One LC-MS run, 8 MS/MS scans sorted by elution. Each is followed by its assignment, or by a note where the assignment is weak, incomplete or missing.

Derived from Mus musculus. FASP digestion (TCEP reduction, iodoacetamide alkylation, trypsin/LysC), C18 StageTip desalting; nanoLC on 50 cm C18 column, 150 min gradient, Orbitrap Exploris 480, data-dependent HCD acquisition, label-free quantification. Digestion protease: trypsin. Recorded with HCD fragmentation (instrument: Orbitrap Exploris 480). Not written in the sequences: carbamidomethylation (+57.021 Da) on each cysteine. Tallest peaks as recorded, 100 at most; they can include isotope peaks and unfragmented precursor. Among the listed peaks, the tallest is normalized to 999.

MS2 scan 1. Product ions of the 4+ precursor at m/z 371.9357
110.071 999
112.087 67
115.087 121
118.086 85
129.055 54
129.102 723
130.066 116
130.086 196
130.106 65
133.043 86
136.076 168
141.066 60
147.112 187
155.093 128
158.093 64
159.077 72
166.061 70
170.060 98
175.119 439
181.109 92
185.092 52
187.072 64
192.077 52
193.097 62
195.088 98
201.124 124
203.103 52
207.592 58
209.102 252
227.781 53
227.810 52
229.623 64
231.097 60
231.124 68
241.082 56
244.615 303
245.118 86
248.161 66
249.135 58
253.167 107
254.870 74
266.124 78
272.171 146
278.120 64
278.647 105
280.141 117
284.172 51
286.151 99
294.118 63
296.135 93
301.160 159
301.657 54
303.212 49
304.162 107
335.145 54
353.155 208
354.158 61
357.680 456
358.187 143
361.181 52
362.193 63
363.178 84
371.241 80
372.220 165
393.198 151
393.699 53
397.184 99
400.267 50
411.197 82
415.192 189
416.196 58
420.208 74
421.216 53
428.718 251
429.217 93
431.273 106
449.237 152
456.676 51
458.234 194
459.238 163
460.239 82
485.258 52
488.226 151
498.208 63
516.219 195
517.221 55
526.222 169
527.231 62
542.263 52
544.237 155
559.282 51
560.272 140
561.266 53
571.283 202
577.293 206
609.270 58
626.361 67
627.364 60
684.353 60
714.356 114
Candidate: SAHGYIAAHQSNTK - 0.99
Taxon: Mus musculus; Neutral mass: 1483.714 Da
Explained peaks:
- 110.071: H immonium
- 129.102: y(1)-H2O
- 130.086: y(1)-NH3
- 130.106: y(1)-H2O isotope
- 136.076: Y immonium
- 141.066: b(2)-H2O
- 147.112: y(1)
- 159.077: b(2)
- 248.161: y(2)
- 266.124: internal AHG
- 278.120: b(3)-H2O
- 280.141: y(5)-H2O++
- 286.151: y(8)+++
- 296.135: b(3)
- 335.145: b(4)-H2O
- 353.155: b(4)
- 354.158: b(4) isotope
- 357.680: y(6)++
- 393.198: y(7)++
- 393.699: y(7)++ isotope
- 420.208: y(8)-NH3++
- 428.718: y(8)++
- 429.217: y(8)++ isotope
- 449.237: y(4)
- 485.258: y(9)++
- 488.226: a(5)
- 498.208: b(5)-H2O
- 516.219: b(5)
- 517.221: b(5) isotope
- 559.282: y(5)-H2O
- 560.272: y(5)-NH3
- 577.293: y(5)
- 714.356: y(6)

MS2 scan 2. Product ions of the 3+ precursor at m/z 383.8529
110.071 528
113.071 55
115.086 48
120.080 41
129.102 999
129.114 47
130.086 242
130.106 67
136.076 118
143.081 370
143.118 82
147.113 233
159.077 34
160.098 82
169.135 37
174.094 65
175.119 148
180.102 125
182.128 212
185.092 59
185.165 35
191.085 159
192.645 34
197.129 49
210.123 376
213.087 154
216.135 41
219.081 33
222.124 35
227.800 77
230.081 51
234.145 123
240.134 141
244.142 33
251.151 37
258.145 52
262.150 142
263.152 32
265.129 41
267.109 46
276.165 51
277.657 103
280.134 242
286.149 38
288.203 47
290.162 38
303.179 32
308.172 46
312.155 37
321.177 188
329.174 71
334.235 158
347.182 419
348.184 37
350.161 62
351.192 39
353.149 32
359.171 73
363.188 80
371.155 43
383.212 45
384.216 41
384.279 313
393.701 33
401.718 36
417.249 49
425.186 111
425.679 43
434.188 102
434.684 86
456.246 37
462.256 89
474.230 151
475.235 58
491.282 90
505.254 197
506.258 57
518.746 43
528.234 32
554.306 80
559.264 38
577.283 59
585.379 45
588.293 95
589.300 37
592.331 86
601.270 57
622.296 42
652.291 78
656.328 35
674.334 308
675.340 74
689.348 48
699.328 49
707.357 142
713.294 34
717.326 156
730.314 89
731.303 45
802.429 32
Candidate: SMEKPDVSEK - 0.90
Taxon: Mus musculus; Neutral mass: 1148.537 Da
Explained peaks:
- 129.102: y(1)-H2O
- 130.086: y(1)-NH3
- 130.106: y(1)-H2O isotope
- 147.113: y(1)
- 191.085: a(2)
- 219.081: b(2)
- 258.145: y(2)-H2O
- 363.188: y(3)
- 401.718: y(7)++
- 462.256: y(4)
- 577.283: y(5)
- 656.328: y(6)-H2O
- 674.334: y(6)
- 675.340: y(6) isotope
- 802.429: y(7)

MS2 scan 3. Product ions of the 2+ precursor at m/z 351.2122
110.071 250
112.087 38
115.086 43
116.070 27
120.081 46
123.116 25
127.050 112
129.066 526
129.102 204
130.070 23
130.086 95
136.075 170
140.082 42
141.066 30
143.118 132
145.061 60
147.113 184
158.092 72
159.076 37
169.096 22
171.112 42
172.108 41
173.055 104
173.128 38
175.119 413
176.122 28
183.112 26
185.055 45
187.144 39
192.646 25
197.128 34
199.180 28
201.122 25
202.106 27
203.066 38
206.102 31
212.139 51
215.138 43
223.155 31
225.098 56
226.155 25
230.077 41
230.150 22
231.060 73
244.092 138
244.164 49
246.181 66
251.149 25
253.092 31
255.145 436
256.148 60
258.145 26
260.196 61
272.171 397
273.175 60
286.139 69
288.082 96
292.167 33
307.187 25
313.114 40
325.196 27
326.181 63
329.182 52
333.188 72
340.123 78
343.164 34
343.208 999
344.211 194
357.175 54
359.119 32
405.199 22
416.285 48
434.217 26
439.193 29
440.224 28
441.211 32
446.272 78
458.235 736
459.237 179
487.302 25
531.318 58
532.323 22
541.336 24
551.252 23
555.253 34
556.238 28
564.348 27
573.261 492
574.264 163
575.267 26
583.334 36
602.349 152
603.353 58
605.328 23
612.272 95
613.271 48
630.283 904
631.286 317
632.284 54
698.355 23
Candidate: VADGLVK - 0.90
Taxon: Mus musculus; Neutral mass: 700.410 Da
Explained peaks:
- 129.102: y(1)-H2O
- 130.086: y(1)-NH3
- 143.118: a(2)
- 147.113: y(1)
- 171.112: b(2)
- 246.181: y(2)
- 258.145: a(3)
- 286.139: b(3)
- 343.164: b(4)
- 416.285: y(4)
- 531.318: y(5)
- 532.323: y(5) isotope
- 602.349: y(6)
- 603.353: y(6) isotope

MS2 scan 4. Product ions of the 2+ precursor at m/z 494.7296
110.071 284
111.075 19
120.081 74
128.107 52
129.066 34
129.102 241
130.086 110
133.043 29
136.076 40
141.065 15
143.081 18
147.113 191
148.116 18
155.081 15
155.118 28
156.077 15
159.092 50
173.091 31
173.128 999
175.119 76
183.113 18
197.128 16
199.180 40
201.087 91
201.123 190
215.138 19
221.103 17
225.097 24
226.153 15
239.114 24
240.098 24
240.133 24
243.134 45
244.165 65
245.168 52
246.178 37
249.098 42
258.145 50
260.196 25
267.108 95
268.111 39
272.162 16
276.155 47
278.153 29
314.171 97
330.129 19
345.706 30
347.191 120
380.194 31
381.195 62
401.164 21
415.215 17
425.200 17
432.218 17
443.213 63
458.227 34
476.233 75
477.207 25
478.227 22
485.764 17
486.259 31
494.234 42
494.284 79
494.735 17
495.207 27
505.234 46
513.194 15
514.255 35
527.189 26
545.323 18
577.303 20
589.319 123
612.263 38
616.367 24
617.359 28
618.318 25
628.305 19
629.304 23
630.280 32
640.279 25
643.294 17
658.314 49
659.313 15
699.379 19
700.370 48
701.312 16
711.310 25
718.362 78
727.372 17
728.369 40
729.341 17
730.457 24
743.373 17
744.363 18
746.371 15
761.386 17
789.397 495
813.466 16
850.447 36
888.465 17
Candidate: HEMELAMK - 0.90
Taxon: Mus musculus; Neutral mass: 987.445 Da
Explained peaks:
- 110.071: H immonium
- 111.075: H immonium isotope
- 129.102: y(1)-H2O
- 130.086: y(1)-NH3
- 147.113: y(1)
- 148.116: y(1) isotope
- 239.114: a(2)
- 249.098: b(2)-H2O
- 267.108: b(2)
- 268.111: b(2) isotope
- 278.153: y(2)
- 494.735: parent++
- 527.189: b(4)
- 640.279: b(5)
- 711.310: b(6)

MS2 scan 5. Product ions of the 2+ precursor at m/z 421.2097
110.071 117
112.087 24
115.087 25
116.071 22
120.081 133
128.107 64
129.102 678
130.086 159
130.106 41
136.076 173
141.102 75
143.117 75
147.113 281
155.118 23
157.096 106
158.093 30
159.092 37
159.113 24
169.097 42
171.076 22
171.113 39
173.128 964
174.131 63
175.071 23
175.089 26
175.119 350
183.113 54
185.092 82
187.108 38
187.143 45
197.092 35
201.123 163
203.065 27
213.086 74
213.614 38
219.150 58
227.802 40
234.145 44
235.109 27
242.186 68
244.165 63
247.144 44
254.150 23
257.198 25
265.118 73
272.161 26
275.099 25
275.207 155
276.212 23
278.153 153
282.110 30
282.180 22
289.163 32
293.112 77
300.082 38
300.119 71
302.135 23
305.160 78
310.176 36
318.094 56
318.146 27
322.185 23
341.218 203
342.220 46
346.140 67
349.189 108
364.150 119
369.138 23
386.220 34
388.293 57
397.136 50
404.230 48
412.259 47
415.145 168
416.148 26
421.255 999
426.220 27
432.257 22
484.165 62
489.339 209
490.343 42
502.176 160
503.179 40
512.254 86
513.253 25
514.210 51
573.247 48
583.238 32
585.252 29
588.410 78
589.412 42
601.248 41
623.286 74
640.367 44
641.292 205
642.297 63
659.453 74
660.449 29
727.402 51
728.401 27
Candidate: SIEYAMK - 0.98
Taxon: Mus musculus; Neutral mass: 840.405 Da
Explained peaks:
- 129.102: y(1)-H2O
- 130.086: y(1)-NH3
- 130.106: y(1)-H2O isotope
- 136.076: Y immonium
- 147.113: y(1)
- 173.128: a(2)
- 174.131: a(2) isotope
- 183.113: b(2)-H2O
- 201.123: b(2)
- 278.153: y(2)
- 346.140: internal EYA-H2O
- 349.189: y(3)
- 364.150: internal EYA
- 512.254: y(4)
- 513.253: y(4) isotope
- 623.286: y(5)-H2O
- 641.292: y(5)
- 642.297: y(5) isotope
Likely also present: SPDSDVAVTLKK [z=3] - b(2) 185.092, y(2) 275.207, b(3) 300.119, y(3) 388.293, y(4) 489.339, b(5) 502.176, y(5) 588.410, b(6) 601.248

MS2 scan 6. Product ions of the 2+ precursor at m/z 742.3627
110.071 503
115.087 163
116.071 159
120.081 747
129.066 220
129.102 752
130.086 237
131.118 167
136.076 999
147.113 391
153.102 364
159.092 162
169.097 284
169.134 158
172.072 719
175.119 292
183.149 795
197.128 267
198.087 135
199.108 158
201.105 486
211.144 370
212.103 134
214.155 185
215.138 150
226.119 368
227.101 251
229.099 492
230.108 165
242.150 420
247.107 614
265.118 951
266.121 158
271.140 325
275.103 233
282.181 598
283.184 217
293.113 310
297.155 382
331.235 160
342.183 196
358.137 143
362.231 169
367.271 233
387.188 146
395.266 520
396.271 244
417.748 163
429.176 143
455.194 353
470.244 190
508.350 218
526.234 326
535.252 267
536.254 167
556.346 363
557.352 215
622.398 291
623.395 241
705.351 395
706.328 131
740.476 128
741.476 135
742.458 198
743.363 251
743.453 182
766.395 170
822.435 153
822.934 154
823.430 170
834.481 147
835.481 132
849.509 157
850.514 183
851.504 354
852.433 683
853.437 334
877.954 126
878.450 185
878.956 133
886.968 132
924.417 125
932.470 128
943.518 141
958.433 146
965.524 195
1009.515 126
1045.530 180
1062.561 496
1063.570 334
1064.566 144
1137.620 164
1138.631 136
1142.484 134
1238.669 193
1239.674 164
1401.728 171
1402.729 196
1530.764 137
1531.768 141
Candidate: EYEPIFGLMQEK - 0.99
Taxon: Mus musculus; Neutral mass: 1482.711 Da
Explained peaks:
- 120.081: F immonium
- 129.102: y(1)-H2O
- 130.086: y(1)-NH3
- 136.076: Y immonium
- 147.113: y(1)
- 265.118: a(2)
- 266.121: a(2) isotope
- 275.103: b(2)-H2O
- 293.113: b(2)
- 387.188: y(3)-NH3
- 535.252: y(4)
- 536.254: y(4) isotope
- 705.351: y(6)
- 852.433: y(7)
- 853.437: y(7) isotope
- 965.524: y(8)
- 1045.530: y(9)-NH3
- 1062.561: y(9)
- 1063.570: y(9) isotope
- 1064.566: y(9) 2nd isotope
Likely also present: IPALLNTQPMLQLEYTATDRHPQALK [z=4] - b(2) 211.144, b(3) 282.181, y(3) 331.235, b(4) 395.266, b(5) 508.350, y(5) 556.346, y(7) 849.509

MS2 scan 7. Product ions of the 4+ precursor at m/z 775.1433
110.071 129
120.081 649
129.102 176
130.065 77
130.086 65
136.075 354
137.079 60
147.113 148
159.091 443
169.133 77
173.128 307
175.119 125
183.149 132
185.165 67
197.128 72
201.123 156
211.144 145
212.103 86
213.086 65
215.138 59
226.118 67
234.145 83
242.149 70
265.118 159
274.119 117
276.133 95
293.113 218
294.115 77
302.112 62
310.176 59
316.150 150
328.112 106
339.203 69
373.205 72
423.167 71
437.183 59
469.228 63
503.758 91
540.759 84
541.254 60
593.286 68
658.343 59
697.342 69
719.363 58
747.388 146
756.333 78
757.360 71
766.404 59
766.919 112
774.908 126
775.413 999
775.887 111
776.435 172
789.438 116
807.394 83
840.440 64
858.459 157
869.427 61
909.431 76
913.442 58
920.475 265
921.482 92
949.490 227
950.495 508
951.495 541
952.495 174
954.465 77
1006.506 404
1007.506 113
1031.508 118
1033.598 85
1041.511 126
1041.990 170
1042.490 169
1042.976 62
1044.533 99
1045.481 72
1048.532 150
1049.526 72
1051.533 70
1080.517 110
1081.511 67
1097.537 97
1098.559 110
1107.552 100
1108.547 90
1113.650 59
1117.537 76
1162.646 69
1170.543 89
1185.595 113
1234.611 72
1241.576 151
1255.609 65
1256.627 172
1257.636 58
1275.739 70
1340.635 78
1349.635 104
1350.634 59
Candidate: IVQATTLLTMDKYVPDDIPNINSTCFK - 0.60; or something unlisted - 0.40
Neutral mass: 3096.544 Da
Explained peaks:
- 120.081: F immonium
- 129.102: y(1)-H2O
- 130.086: y(1)-NH3
- 136.075: Y immonium
- 137.079: Y immonium isotope
- 147.113: y(1)
- 185.165: a(2)
- 437.183: y(3)-NH3
- 540.759: y(9)++
- 756.333: y(6)
- 789.438: b(14)++
- 869.427: y(7)
- 1080.517: y(9)
- 1081.511: y(9) isotope
Likely also present: SLDWQMDVDLLSK [z=2] - b(2) 201.123, y(2) 234.145, b(3) 316.150, y(8) 920.475, y(9) 1048.532, y(10) 1234.611, y(11) 1349.635

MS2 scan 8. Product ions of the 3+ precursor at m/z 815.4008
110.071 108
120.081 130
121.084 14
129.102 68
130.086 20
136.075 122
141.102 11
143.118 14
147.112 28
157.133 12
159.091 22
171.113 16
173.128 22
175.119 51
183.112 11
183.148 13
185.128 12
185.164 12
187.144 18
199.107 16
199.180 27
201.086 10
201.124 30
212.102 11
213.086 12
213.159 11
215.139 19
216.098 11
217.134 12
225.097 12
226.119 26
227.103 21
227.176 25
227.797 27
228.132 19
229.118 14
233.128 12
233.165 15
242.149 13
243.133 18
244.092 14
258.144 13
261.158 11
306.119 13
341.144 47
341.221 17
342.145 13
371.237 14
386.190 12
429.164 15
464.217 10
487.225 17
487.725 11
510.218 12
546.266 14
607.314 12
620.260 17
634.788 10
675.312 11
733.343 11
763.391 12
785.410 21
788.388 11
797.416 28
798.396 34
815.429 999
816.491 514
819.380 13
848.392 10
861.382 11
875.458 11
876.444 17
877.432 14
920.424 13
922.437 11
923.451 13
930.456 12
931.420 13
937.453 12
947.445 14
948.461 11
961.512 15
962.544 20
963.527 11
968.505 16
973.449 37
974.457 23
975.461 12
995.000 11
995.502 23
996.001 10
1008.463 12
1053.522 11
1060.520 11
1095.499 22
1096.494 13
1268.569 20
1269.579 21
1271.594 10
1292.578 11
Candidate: [Gln->pyro-Glu]-QGHWQIVDLLLTHGADVNMADK - 0.90
Taxon: Mus musculus; Neutral mass: 2443.181 Da
Explained peaks:
- 110.071: H immonium
- 129.102: y(1)-H2O
- 130.086: y(1)-NH3
- 147.112: y(1)
- 159.091: W immonium
- 306.119: b(3)
- 464.217: y(4)
- 620.260: b(5)
- 733.343: b(6)
- 798.396: y(15)-NH3++
- 920.424: y(9)
- 947.445: b(8)
- 968.505: y(18)-NH3++
- 1060.520: b(9)
- 1271.594: y(12)